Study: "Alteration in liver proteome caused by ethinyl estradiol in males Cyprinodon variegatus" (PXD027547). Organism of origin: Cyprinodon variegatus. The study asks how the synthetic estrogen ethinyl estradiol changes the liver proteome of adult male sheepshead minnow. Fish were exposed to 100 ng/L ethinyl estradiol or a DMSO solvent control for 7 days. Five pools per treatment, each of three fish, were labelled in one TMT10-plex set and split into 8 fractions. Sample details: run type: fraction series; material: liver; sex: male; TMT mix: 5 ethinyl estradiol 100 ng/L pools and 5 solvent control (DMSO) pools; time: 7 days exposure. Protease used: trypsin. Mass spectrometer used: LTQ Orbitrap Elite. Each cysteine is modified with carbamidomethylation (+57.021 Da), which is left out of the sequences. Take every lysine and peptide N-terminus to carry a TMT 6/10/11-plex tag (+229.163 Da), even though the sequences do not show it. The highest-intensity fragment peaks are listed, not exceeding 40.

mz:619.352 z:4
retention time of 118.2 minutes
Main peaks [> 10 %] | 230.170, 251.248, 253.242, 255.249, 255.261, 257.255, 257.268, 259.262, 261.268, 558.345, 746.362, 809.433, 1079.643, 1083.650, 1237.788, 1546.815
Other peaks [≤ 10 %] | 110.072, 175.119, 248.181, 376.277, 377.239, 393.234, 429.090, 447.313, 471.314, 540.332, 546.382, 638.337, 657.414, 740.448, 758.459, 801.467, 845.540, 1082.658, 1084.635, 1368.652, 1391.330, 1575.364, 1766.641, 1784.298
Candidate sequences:
- AGISVTVAGLTGKDPVQCSR - 90%
PTMs: only the fixed ones; Elemental formula: C100[13C]8H186N28[15N]2O33S; Explained intensity: 25%; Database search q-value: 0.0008; Protein match: protein deglycase (A0A3Q2CVU6); Protein's organism: Cyprinodon variegatus; Measured neutral mass: 2473.379 Da; Order not fixed by the main ion series: A1-I3, G9-T11, G12-D14, P15-S19
Fragment assignments: y1+ = 175.119; intact tag = 230.170; b3+ = 471.314; b4-H2O+ = 540.332; b4+ = 558.345; y9++ = 638.337; b5+ = 657.414; b6-H2O+ = 740.448; y6+ = 746.362; b6+ = 758.459; y13++ = 809.433; y12+ = 1546.815